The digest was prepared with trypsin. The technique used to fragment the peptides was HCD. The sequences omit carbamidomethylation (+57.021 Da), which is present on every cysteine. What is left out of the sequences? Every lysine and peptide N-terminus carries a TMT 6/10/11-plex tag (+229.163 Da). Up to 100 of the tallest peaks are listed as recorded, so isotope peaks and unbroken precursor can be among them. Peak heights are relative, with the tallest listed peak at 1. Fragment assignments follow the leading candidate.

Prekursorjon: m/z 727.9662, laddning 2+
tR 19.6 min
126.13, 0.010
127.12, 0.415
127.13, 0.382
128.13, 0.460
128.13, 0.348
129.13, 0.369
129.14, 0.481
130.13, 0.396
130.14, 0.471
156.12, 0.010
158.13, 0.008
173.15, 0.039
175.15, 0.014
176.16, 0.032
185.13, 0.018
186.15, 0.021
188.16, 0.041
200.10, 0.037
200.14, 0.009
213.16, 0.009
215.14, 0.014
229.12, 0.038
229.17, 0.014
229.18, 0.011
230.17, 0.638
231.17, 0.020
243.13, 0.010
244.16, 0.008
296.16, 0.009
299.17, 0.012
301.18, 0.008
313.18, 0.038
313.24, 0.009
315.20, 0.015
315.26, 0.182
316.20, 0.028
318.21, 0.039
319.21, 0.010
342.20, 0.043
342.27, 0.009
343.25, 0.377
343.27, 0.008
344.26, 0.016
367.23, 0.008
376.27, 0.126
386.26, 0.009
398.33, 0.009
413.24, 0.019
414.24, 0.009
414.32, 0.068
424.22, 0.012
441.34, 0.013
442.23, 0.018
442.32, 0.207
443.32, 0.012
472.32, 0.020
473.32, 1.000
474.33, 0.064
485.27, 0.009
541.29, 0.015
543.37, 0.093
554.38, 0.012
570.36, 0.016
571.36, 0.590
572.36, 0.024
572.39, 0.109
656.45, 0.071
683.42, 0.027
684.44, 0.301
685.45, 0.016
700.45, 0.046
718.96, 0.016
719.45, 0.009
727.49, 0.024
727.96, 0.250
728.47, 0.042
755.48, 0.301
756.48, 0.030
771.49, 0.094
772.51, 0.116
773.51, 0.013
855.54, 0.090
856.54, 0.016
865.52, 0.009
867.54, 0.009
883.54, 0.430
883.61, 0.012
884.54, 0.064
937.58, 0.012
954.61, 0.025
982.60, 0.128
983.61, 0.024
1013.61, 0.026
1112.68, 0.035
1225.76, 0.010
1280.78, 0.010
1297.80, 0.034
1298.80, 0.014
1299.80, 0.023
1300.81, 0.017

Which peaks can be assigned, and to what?
376.27 → y1+
473.32 → y2+
572.39 → y3+
700.45 → y4+
771.49 → y5+
1013.61 → y7+
1112.68 → y8+
343.25 → b1+
442.32 → b2+
571.36 → b3+
684.44 → b4+
755.48 → b5+
883.54 → b6+
982.60 → b7+
554.38 → y3-H2O+
683.42 → y4-NH3+
867.54 → y6-NH3+
865.52 → b6-H2O+
315.26 → a1+
414.32 → a2+
543.37 → a3+
656.45 → a4+
727.49 → a5+
855.54 → a6+
954.61 → a7+
718.96 → precursor-H2O++
727.96 → precursor++
185.13 → internal IA
200.10 → internal AQ
215.14 → internal EI-CO
229.12 → internal VE
243.13 → internal EI
299.17 → internal AQV
313.18 → internal IAQ
342.20 → internal VEI
413.24 → internal VEIA
442.23 → internal EIAQ
230.17 → cleaved tag
126.13 → reporter
127.12 → reporter
127.13 → reporter
128.13 → reporter
128.13 → reporter
129.13 → reporter
129.14 → reporter
130.13 → reporter
130.14 → reporter
231.17 → cleaved tag M+1
344.26 → b1+ M+1
414.24 → internal VEIA M+1
443.32 → b2+ M+1
474.33 → y2+ M+1
572.36 → b3+ M+1
685.45 → b4+ M+1
728.47 → precursor++ M+1
756.48 → b5+ M+1
856.54 → a6+ M+1
884.54 → b6+ M+1
983.61 → b7+ M+1

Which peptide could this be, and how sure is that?
LVEIAQVPK, near certain

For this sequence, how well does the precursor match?
We calculate m/z 727.9710, so the error is -6.6 ppm.

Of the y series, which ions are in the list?
y1, y2, y3, y4, y5, y7 and y8.